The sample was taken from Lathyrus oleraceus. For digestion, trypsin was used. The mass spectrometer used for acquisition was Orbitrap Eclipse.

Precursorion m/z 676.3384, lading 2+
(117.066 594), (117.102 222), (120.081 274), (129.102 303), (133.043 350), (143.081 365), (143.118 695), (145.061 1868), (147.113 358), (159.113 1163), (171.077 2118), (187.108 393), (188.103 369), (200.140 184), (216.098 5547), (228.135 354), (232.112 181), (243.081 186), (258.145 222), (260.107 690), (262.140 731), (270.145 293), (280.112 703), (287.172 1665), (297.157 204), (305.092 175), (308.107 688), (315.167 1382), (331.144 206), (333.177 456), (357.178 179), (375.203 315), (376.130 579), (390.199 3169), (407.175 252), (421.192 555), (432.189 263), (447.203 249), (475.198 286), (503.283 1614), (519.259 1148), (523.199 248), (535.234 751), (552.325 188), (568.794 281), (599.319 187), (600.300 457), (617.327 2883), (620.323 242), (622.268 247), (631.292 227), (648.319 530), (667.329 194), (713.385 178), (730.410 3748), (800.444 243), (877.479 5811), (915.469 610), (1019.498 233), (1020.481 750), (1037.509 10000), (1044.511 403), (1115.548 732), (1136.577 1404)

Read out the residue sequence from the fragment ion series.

For precursor m/z 676.3384 and charge 2+: neutral mass 1350.662 Da.

With water plus a proton (19.018) as the starting point, the y ladder from the C-terminus reads:
y1 147.113: +128.095 = K
y2 262.140: +115.027 = D
y3 333.177: +71.037 = A
y4 390.199: +57.022 = G
y5 503.283: +113.084 = L/I
y6 617.327: +114.044 = N
y7 730.410: +113.083 = L/I
y8 877.479: +147.069 = F
y9 1037.509: +160.030 = C(+57.02)
y10 1136.577: +99.068 = V
Last y ion to MH+: 215.09 = tentatively N + T, or Q + S, order unknown

Reading the b ions from the N-terminus, with a proton (1.007) as the start:
b2 145.061: +144.054 = tentatively G + S, order unknown
b3 216.098: +71.037 = A
b4 315.167: +99.069 = V
b5 475.198: +160.031 = C(+57.02)
b6 622.268: +147.070 = F
b 1019.498: +397.230 = an unread stretch
From the end of the b ladder to the whole peptide (MH+, less water): 314.16 = tentatively K + W, order unknown

From these steps alone: (144.054 Da)AVC(+57.02)FLNLGADK. Mass does not tell L from I, so L stands for either.

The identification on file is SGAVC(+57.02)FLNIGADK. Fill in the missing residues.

SG accounts for the 144.054 gap (calc. 144.053).
Calculated mass 1350.660 Da; observed 1350.662 Da.

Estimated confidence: 99%
Interpreted peaks: a2 at 117.07, immonium F at 120.08, y1-H2O at 129.10, immonium C(cam) at 133.04, b2 at 145.06, y1 at 147.11, a3 at 188.10, internal LN-CO at 200.14, b3 at 216.10, internal LN at 228.14, internal VC(+57.02)-CO at 232.11, internal VC(+57.02) at 260.11, y2 at 262.14, internal C(+57.02)F-CO at 280.11, a4 at 287.17, b4-H2O at 297.16, internal C(+57.02)F at 308.11, b4 at 315.17, internal AVC(+57.02) at 331.14, y3 at 333.18, internal IGAD at 357.18, internal FLN at 375.20, y4 at 390.20, internal VC(+57.02)F at 407.18, internal C(+57.02)FL at 421.19, a5 at 447.20, b5 at 475.20, y5 at 503.28, y9^2 at 519.26, internal C(+57.02)FLN at 535.23, y10^2 at 568.79, y6-H2O at 599.32, y6-NH3 at 600.30, y6 at 617.33, b6 at 622.27, p-H2O^2 at 667.33, y7-NH3 at 713.39, y7 at 730.41, y8 at 877.48, b10 at 1019.50, y9-NH3 at 1020.48, y9 at 1037.51, y10 at 1136.58